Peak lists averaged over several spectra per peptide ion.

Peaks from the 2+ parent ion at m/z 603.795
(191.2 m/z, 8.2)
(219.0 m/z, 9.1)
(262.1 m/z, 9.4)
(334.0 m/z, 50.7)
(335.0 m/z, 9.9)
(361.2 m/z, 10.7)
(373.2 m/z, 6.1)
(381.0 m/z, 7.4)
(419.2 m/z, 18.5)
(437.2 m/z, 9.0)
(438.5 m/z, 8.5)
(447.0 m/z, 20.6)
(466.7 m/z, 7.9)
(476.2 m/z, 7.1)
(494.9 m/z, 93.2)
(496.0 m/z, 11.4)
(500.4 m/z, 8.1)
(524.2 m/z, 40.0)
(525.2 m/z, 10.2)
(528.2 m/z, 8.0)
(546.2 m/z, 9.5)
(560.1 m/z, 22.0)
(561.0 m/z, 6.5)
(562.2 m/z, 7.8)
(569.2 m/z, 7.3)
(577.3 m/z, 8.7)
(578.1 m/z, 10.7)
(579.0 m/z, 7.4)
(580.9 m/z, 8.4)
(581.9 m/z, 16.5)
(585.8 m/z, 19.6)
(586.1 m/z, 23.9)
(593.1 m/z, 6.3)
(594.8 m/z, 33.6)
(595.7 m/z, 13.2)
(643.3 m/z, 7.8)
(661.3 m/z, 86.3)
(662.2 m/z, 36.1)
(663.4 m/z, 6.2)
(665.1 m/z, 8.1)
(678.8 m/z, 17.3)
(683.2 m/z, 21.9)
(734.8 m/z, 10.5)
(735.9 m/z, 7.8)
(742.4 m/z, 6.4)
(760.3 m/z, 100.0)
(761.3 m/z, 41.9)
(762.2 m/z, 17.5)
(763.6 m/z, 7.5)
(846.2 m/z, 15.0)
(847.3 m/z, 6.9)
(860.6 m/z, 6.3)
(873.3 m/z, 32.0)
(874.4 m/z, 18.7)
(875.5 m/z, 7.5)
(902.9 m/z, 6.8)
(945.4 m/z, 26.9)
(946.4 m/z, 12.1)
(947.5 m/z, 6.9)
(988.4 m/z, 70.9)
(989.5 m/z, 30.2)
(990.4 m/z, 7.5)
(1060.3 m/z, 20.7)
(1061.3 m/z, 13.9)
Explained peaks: b2 at 219.0, y2 at 262.1, b3 at 334.0, y3 at 361.2, a4 at 419.2, y7++ at 437.2, b4 at 447.0, y8++ at 494.9, y4 at 524.2, y4 isotope at 525.2, b5-H2O at 528.2, b5 at 546.2, y9++ at 560.1, prec-H2O++ at 594.8, y5-H2O at 643.3, y5 at 661.3, y5 isotope at 662.2, b6-H2O at 665.1, b6 at 683.2, y6-H2O at 742.4, y6 at 760.3, y6 isotope at 761.3, b7 at 846.2, b7 isotope at 847.3, y7 at 873.3, y7 isotope at 874.4, b8 at 945.4, b8 isotope at 946.4, y8 at 988.4, y8 isotope at 989.5, b9 at 1060.3, b9 isotope at 1061.3
Candidate: SMDIVHYVDK
Assignment confidence: high, 99%
Also possible: nothing close
PTMs: none
Elemental formula: C53H83N13O17S
Intensity explained: 74%
Cleavages seen: 9 of 9
Source protein: Glutaredoxin 2 (grxB, P0AC59)
Location: 62-71
Protein's organism: Escherichia coli

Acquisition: Organism(s): Escherichia coli. Note that fragmentation was by CID. Fragments were measured at unit resolution, so match them within 0.5 m/z.